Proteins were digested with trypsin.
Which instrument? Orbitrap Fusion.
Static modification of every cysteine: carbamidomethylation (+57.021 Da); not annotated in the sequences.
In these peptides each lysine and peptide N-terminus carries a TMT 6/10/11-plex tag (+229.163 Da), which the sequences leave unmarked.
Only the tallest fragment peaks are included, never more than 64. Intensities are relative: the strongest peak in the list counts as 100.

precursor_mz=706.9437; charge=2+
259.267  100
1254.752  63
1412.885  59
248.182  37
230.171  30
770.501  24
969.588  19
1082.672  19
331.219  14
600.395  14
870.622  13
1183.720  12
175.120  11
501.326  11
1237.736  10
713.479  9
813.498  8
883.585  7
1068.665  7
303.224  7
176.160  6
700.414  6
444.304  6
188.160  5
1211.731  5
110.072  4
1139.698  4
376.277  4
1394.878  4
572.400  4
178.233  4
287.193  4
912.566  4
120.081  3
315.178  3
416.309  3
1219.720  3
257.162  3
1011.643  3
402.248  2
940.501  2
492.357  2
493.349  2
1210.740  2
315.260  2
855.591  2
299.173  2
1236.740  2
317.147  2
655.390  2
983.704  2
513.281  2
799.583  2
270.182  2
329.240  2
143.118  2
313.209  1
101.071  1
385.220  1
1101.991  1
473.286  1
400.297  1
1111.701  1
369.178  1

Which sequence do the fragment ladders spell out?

Given a precursor m/z of 706.9437 and a charge of 2+, the neutral mass equals 1411.873 Da.

Stepping through the y ions from the C-terminus, beginning from water plus a proton (19.018):
y1 175.120: +156.102 = R
y? 402.248: +227.128 = a gap that fits A + R, or L/I + N, or Q + V (order open)
y? 700.414: +298.166 = an open gap
y? 813.498: +113.084 = L/I
y? 912.566: +99.068 = V
y? 969.588: +57.022 = G
y? 1082.672: +113.084 = L/I
Going from the last y ion to the whole peptide (MH+): 330.21 = T with the terminal +229.16

From a start of one proton (1.007), the b ions read from the N-terminal end:
b1 331.219: +330.212 = T with the terminal +229.16
b2 444.304: +113.085 = L/I
b3 501.326: +57.022 = G
b4 600.395: +99.069 = V
b5 713.479: +113.084 = L/I
b6 770.501: +57.022 = G
b7 883.585: +113.084 = L/I
b8 1011.643: +128.058 = Q
b9 1068.665: +57.022 = G
b10 1139.698: +71.033 = A
Whole peptide (MH+, less water) minus the last b ion: 255.17 = a gap that fits R + V (order open)

Between the cleavages of b 1139.698 and y 175.120, by the precursor mass: 99.07 = V

The peptide TIGVLGLQGAVR is the match, with a theoretical mass of 1411.871 Da. The steps do not tell L from I, so the letters chosen there are not shown by the ladders.

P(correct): 0.99
Matched peaks: immonium Q = 101.07; y1 = 175.12; tag ion = 230.17; y2-NH3 = 257.16; IGV internal = 270.18; GLQ internal = 299.17; a1 = 303.22; b1 = 331.22; y4-NH3 = 385.22; y4 = 402.25; a2 = 416.31; b2 = 444.30; b3 = 501.33; y5-NH3 = 513.28; a4 = 572.40; b4 = 600.40; y7 = 700.41; b5 = 713.48; b6 = 770.50; y8 = 813.50; a7 = 855.59; b7 = 883.59; y9 = 912.57; y10 = 969.59; b8 = 1011.64; b9 = 1068.67; y11 = 1082.67; a10 = 1111.70; b10 = 1139.70; precursor = 1412.89